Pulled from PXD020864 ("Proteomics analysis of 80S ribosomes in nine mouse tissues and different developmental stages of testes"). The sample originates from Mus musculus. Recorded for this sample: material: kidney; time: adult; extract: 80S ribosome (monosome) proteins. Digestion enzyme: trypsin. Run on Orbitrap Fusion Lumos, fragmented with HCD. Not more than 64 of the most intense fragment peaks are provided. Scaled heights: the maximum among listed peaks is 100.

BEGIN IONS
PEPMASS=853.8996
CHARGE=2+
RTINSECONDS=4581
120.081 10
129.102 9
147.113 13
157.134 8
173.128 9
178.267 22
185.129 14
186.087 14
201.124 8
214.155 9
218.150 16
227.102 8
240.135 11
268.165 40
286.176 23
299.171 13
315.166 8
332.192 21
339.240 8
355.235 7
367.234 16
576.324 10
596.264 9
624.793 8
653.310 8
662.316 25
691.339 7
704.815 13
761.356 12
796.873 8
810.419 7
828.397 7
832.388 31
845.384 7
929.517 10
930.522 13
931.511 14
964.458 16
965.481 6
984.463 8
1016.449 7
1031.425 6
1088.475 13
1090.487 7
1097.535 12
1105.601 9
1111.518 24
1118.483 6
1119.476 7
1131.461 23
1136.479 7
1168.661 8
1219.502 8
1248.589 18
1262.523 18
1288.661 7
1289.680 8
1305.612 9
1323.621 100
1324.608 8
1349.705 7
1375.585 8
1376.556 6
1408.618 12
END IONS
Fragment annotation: {"y9": 1111.518, "b9": 1131.461, "y3": 332.192, "y10": 1248.589, "b10": 1262.523, "y2": 218.150, "y8": 964.458, "b2": 186.087, "b3": 299.171, "y11++": 704.815, "y1": 147.113, "y12++": 761.356, "y11": 1408.618, "immonium F": 120.081, "y5": 576.324, "y1-H2O": 129.102, "b5": 596.264, "y3-NH3": 315.166, "y10++": 624.793, "y2-NH3": 201.124, "b11": 1375.585, "y13++": 796.873, "parent-NH3++": 845.384, "y6": 691.339, "b8": 1016.449}
Proposed peptides:
  (carb)-AALC(cam)HFC(cam)IDMLNAK | 85%
  another sequence or form | 15%
Chemical formula: C72H115N21O21S3 | Theoretical neutral mass: 1705.7739 Da | Explained intensity: 37% | Bonds covered: 12 of 13 | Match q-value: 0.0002 | From protein: Alpha-soluble NSF attachment protein (Napa, Q9DB05) | Observed mass: 1705.785 Da | Order not fixed by the main ion series: C7-I8